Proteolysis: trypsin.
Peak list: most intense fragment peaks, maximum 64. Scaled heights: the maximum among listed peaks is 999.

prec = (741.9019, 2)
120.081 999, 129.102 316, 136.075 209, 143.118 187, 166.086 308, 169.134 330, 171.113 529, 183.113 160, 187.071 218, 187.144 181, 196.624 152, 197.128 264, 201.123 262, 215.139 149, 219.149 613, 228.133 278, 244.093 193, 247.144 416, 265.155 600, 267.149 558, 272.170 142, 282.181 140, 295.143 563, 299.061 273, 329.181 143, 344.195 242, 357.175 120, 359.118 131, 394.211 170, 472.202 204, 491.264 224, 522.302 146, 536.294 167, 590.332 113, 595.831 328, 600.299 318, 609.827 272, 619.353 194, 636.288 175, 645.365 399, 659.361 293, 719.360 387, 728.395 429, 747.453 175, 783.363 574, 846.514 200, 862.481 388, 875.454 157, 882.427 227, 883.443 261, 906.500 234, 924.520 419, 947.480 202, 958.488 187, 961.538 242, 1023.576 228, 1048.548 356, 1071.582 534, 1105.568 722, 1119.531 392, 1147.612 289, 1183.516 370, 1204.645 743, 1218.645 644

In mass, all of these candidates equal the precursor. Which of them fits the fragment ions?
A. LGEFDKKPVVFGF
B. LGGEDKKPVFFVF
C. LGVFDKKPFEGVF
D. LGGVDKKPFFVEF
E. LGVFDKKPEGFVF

LGGEDKKPVFFVF, listed as B.

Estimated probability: 99%
Assignments:
- imm(F), 120.081
- b11, 1218.645
- y2, 265.155
- b10, 1071.582
- b2, 171.113
- b7, 728.395
- b9, 924.520
- y2-H2O, 247.144
- b6, 600.299
- y1, 166.086
- b12^2, 659.361
- b3, 228.133
- b11^2, 609.827
- int(PVF), 344.195
- b9-H2O, 906.500
- int(PVFF), 491.264
- b5, 472.202
- int(GGE), 244.093
- a2, 143.118
- y3-H2O, 394.211
- b10^2, 536.294
- a4, 329.181
- int(GGED), 359.118
- b4, 357.175
- int(PVFFV), 590.332